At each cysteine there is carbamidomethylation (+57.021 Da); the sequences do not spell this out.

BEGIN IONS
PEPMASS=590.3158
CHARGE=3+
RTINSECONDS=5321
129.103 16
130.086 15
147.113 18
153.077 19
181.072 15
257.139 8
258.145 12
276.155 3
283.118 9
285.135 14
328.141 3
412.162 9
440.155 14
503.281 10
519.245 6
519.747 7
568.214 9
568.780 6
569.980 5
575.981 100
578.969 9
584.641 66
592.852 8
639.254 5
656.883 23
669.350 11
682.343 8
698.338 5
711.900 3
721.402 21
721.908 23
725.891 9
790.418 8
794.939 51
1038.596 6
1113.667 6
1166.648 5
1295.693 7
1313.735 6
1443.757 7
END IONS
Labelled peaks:
ion	m/z
y1+ +K	147.113
y2+ +E	276.155
y5+ +GGL	503.281
y10+	1113.667
y11++ +A	592.852
y12++ +Q	656.883
y13++ +E	721.402
y14++ +F	794.939
b1+ +(carb)-H	181.072
b2+ +F	328.141
y1-H2O+	129.103
y1-NH3+	130.086
y2-H2O+	258.145
b4-NH3+	568.214
b5-NH3+	639.254
b8-NH3++	519.245
b9-NH3++	568.780
b12-NH3++	682.343
a1+	153.077
precursor-NH3+++	584.641
b8-NH3++ isotope	519.747
y13++ isotope	721.908
Peptide call: (carb)-HFEQAIERVIGGLEK
Match probability: 99%
Mods: carbamylation on the N-terminus
Molecular formula: C78H125N23O24
Mass error: -0.7 ppm
Matched intensity: 60%
Bond coverage: 8 of 14
Species: Homo sapiens
Stretches of unproven order: I6-I10, G11-L13

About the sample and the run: Sample source (organism): Homo sapiens. Conditions of this sample: strain: U2OS; treatment: untreated; time: 0 h; extract: His10-SUMO-2 conjugate purification (denaturing). Protein cleavage by trypsin. The data were collected using HCD fragmentation.